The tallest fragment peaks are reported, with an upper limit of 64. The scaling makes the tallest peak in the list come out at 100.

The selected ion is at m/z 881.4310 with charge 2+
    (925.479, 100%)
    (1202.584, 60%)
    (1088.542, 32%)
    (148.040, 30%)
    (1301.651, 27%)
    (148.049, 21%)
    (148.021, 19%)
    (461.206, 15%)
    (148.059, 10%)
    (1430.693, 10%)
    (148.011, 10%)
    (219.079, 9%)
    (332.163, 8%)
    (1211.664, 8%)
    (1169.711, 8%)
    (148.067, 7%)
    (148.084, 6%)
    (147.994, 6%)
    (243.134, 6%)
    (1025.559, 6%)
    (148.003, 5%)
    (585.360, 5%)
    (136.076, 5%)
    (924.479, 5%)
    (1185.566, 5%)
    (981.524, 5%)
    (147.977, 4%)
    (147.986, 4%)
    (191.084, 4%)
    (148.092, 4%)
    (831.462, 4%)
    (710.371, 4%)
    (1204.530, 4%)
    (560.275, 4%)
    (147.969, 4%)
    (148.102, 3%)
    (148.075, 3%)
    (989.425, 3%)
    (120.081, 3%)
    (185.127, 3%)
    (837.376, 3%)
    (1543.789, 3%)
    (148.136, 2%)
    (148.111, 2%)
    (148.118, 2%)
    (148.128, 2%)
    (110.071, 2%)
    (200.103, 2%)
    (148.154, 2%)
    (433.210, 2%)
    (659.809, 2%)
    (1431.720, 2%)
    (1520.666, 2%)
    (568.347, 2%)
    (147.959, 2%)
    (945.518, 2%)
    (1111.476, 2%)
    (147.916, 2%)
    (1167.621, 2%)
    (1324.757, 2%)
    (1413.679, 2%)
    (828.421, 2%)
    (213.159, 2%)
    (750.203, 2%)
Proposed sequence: SMLEVNYPMENGIVR[Label:13C(6)15N(4)]
Estimated confidence: 0.99
Alternative assignments: -
Mods: a heavy SILAC label on R15
Chemical formula: C69[13C]6H122N16[15N]4O24S2
Calculated mass: 1760.8465 Da
Precursor error: +0.5 ppm
Bonds covered: 9 of 14
From protein: Actin-related protein 2 (ACTR2, P61160)
Neutral mass: 1760.847 Da
Assignments:
136.08 → imm(Y)
185.13 → y1
191.08 → a2
213.16 → int IV
219.08 → b2
243.13 → int LE
332.16 → b3
433.21 → a4
461.21 → b4
560.28 → b5
568.35 → y5
828.42 → y7
837.38 → b7
925.48 → y8
1088.54 → y9
1185.57 → y10-17
1202.58 → y10
1301.65 → y11
1413.68 → y12-17
1430.69 → y12
1543.79 → y13

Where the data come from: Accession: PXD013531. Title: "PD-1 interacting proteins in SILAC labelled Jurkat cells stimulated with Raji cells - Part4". Species: Homo sapiens. Recorded for this sample: strain: Jurkat T cells with heavy-labelled Raji B cells; material: PD-1-OST affinity-purified complexes from cell lysate; extract: Strep-Tactin affinity purification. Proteolysis: trypsin. The measurements were made on Orbitrap Fusion Lumos. Processing: isotope clusters collapsed and converted to charge 1; other peaks left as measured.